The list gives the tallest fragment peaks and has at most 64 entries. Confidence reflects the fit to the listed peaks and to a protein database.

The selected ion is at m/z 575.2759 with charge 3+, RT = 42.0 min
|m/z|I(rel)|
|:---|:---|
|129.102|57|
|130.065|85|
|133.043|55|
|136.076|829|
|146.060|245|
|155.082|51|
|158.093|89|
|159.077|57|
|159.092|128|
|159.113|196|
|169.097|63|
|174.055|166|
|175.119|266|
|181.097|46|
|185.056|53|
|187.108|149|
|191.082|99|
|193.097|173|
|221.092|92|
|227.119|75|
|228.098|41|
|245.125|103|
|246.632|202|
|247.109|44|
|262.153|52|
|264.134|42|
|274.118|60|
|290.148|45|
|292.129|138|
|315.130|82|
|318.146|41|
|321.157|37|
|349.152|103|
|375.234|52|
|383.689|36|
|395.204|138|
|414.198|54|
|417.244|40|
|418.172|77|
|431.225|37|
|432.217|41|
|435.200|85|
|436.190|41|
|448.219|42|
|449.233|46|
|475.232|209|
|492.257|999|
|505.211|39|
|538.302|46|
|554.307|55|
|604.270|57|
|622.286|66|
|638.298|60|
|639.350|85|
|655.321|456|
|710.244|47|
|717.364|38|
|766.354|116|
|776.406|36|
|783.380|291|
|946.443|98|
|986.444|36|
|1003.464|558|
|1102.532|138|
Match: VSSGTW[Trp->Kynurenin]VGYQYPGYR
Estimated confidence: good, 90%
PTMs: oxidation to kynurenine on W6
Molecular formula: C79H110N20O24
Monoisotopic mass: 1722.8002 Da
Share of listed intensity explained: 76%
Bond coverage: 9 of 14
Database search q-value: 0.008
Protein: Beta-crystallin B1 (CRYBB1, P53674)
Position in protein: 188-202
Taxon: Homo sapiens
Measured neutral mass: 1722.806 Da
Residues the ladder does not order: V1-S2, S3-W6, G13-Y14
Fragment matches: 175.119: y1; 395.204: y3; 492.257: y4; 246.632: y4²⁺; 655.321: y5; 783.380: y6; 946.443: y7; 1003.464: y8; 1102.532: y9; 187.108: b2; 622.286: b6; 158.093: y1-NH3; 321.157: y2-NH3; 475.232: y4-NH3; 638.298: y5-NH3; 766.354: y6-NH3; 986.444: y8-NH3; 169.097: b2-H2O; 414.198: b5-H2O; 604.270: b6-H2O; 159.113: a2; 155.082: int PG; 159.077: int GT; 193.097: int GY-CO; 221.092: int GY; 262.153: int W[Trp->Kynurenin]V-CO; 264.134: int TW[Trp->Kynurenin]-CO; 274.118: int TW[Trp->Kynurenin]-H2O; 290.148: int W[Trp->Kynurenin]V; 292.129: int TW[Trp->Kynurenin]; 318.146: int YPG; 349.152: int GTW[Trp->Kynurenin]; 448.219: int GTW[Trp->Kynurenin]V; 136.076: Y immonium; 159.092: W immonium

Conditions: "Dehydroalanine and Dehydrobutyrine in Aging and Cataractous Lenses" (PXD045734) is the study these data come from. Biological source: Homo sapiens. Sample conditions: material: lens fiber cells; extract: urea-soluble fraction; lens region: inner nucleus. Proteolytic enzyme: trypsin. Run on Q Exactive, fragmented with HCD.